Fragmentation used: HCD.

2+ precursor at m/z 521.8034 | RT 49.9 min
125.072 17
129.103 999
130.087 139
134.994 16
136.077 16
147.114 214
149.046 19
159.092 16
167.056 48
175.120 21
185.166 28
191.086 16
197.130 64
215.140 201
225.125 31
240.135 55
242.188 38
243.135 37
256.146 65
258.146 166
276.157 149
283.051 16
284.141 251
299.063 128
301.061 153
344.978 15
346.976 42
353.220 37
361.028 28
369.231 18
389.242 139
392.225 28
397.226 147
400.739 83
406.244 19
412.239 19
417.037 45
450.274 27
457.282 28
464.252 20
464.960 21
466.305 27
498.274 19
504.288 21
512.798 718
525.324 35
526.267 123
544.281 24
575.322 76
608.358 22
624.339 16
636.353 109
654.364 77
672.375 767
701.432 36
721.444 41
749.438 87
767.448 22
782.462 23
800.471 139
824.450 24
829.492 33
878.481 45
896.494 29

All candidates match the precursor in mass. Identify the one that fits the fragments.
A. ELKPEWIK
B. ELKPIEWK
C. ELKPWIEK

C, peptide ELKPWIEK. Matched b and y ions per candidate: 8 for A, 8 for B and 12 for C.

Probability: 99%
Fragment annotation: y1-H2O = 129.103, y1-NH3 = 130.087, y1 = 147.114, immonium W = 159.092, a2 = 215.140, b2-H2O = 225.125, int(LK) = 242.188, b2 = 243.135, int(PW-CO) = 256.146, y2-H2O = 258.146, y2 = 276.157, int(PW) = 284.141, b3-H2O = 353.220, y3 = 389.242, y6-NH3^2 = 392.225, int(PWI) = 397.226, y6^2 = 400.739, int(KPW) = 412.239, b4-H2O = 450.274, y7^2 = 457.282, precursor-H2O^2 = 512.798, int(LKPW) = 525.324, int(PWIE) = 526.267, y4 = 575.322, b5-H2O = 636.353, b5 = 654.364, y5 = 672.375, b6-H2O = 749.438, b6 = 767.448, y6-H2O = 782.462, y6 = 800.471, b7-H2O = 878.481, b7 = 896.494